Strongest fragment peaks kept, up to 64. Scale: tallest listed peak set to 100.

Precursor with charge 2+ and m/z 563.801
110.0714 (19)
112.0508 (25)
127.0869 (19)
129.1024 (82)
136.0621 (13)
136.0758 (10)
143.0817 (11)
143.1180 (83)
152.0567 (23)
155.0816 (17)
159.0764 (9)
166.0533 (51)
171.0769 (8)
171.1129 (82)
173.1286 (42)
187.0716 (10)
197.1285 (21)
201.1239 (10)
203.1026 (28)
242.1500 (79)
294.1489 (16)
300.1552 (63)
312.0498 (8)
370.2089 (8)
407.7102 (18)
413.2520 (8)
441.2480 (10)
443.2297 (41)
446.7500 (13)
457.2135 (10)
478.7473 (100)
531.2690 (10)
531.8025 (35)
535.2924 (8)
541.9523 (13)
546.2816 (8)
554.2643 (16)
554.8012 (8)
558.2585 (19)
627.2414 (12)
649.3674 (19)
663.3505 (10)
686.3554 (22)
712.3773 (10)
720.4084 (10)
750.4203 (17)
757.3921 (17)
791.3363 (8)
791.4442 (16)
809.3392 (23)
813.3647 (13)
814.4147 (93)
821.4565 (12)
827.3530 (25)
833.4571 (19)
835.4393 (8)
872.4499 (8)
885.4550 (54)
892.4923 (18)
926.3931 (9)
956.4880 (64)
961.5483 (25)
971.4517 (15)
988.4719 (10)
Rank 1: GLAAGAKTYKM[Oxidation] - 0.99
Modifications: oxidation on M11
Calculated mass: 1125.5852 Da
Matched intensity: 60%
Cleavages seen: 10 of 10
Protein match: Carbamoyl-phosphate synthase [ammonia], mitochondrial (CPS1, P31327)
Location: 301-311
Order not shown by the fragments: none
Peak identities: y9++ 478.7473; y7+ 814.4147; a2+ 143.1180; b2+ 171.1129; b3+ 242.1500; y9+ 956.4880; y8+ 885.4550; y1+ 166.0533; y8++ 443.2297; precursor-CH4SO++ 531.8025; b10+ 961.5483; y5+ 686.3554; y4+ 558.2585; b9+ 833.4571; y7++ 407.7102; y9-CH4SO+ 892.4923; y6+ 757.3921; y7-CH4SO+ 750.4203; y2+ 294.1489; y9-CH4SO++ 446.7500; y8-CH4SO+ 821.4565; internal AA 143.0817; b6+ 441.2480; imm(Y) 136.0758; y3+ 457.2135; a6+ 413.2520; precursor-H2O++ 554.8012; y10++ 535.2924; b5+ 370.2089

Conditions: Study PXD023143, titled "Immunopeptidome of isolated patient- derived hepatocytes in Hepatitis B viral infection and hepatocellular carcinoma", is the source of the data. Derived from Homo sapiens. Conditions of this sample: extract: HLA-I bound peptides (immunoprecipitation). Digestion enzyme: none used. MS2 spectra: HCD, acquired on Orbitrap Fusion Lumos.